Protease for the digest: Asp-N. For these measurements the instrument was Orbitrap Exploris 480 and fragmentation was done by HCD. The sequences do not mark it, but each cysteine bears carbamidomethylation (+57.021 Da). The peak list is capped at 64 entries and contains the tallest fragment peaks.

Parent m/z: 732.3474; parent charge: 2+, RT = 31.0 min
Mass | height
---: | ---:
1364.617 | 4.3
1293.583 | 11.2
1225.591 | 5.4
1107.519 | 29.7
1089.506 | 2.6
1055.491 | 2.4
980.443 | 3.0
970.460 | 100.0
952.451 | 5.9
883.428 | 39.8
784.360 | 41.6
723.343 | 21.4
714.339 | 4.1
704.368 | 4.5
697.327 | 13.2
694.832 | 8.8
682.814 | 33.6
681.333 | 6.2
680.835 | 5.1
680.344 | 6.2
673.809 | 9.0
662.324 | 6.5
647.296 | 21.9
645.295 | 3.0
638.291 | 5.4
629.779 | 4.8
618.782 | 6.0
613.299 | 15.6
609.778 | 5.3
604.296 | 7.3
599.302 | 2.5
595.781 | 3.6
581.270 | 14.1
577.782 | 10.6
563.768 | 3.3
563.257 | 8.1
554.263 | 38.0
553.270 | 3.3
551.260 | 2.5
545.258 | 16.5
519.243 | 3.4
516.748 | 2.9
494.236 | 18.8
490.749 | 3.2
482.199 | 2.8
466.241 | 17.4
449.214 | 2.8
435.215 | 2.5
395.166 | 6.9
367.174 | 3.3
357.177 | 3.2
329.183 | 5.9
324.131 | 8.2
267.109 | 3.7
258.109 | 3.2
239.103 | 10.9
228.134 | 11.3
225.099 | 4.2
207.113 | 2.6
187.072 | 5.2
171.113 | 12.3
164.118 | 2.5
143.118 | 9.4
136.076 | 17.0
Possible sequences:
- VAGEHSVSGRSSAYG | secure
Chemical formula: C60H94N20O23 | Calculated mass: 1462.6801 Da | Precursor mass error: +0.1 ppm | Matched intensity: 89%
Interpreted peaks:
239.10: y_2
697.33: y_7
784.36: y_8
883.43: y_9
970.46: y_10
1107.52: y_11
554.26: y_11^2
618.78: y_12^2
1293.58: y_13
647.30: y_13^2
1364.62: y_14
682.81: y_14^2
171.11: b_2
228.13: b_3
357.18: b_4
494.24: b_5
581.27: b_6
490.75: b_10^2
577.78: b_12^2
1225.59: b_13
613.30: b_13^2
694.83: b_14^2
952.45: y_10-H2O
1089.51: y_11-H2O
545.26: y_11-H2O^2
609.78: y_12-H2O^2
638.29: y_13-H2O^2
673.81: y_14-H2O^2
563.26: b_6-H2O
662.32: b_7-H2O
604.30: b_13-H2O^2
143.12: a_2
329.18: a_4
466.24: a_5
553.27: a_6
723.34: precursor-H2O^2
187.07: internal-GE
225.10: internal-HS
258.11: internal-AGE
267.11: internal-EH
324.13: internal-GEH
395.17: internal-AGEH
136.08: immonium Y